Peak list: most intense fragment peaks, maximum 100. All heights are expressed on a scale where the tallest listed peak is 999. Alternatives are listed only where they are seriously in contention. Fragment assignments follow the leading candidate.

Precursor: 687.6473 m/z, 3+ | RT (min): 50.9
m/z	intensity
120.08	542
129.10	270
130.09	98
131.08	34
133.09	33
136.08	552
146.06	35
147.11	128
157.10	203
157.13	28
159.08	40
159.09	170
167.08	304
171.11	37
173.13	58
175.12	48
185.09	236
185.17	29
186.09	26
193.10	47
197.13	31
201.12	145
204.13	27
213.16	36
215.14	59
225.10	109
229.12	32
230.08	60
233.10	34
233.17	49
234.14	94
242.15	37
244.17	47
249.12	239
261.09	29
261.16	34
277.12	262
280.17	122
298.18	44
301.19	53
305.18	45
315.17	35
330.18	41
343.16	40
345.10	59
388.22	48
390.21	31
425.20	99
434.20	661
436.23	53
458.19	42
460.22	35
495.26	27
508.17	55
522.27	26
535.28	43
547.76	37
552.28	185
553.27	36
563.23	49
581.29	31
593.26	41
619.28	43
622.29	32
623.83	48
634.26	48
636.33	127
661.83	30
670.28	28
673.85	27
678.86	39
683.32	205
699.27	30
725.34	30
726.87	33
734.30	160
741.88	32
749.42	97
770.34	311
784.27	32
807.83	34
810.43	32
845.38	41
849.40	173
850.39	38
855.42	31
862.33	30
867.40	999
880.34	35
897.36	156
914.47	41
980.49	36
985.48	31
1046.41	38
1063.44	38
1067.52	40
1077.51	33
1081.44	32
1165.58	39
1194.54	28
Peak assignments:
147.11: y1
234.14: y2
305.18: y3
495.26: y4
552.28: y5
683.32: y6
770.34: y7
867.40: y8
434.20: y8(2+)
980.49: y9
1067.52: y10
277.12: b2
619.28: b5
734.30: b6
897.36: b7
1081.44: b9
1194.54: b10
129.10: y1-H2O
130.09: y1-NH3
849.40: y8-H2O
850.39: y8-NH3
425.20: y8-H2O(2+)
880.34: b7-NH3
1063.44: b9-H2O
249.12: a2
131.08: int(AS-CO)
157.10: int(PS-CO)
159.08: int(AS)
167.08: int(PS-H2O)
173.13: int(SL-CO)
185.09: int(PS)
201.12: int(SL)
230.08: int(ND)
280.17: int(PSL-H2O)
298.18: int(PSL)
343.16: int(LND)
345.10: int(NDD)
458.19: int(LNDD)
508.17: int(NDDY)
563.23: int(PSMGW(+3.99))
634.26: int(PSMGW(+3.99)A)
120.08: imm. F
136.08: imm. Y
159.09: imm. W
Proposed peptide: FELNDDYPSLPSMGW(+3.99)ASK (fairly confident, 90%)
Mods: oxidation to kynurenine on W15
Precursor mass error: +0.2 ppm
Explained intensity: 76%
Source protein: Beta-crystallin A2 (CRYBA2, P26444)
Location: 121-138
Precursor neutral mass: 2059.920 Da
Order taken from the database: F1-E2, L3-D5

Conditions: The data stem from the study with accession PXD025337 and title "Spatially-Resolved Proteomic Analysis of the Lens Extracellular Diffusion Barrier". The sample was obtained from Bos taurus. The sample: material: lens cortex (laser capture microdissected). Enzyme: trypsin. The fragmentation method was HCD, and the measurements were made on Q Exactive Plus.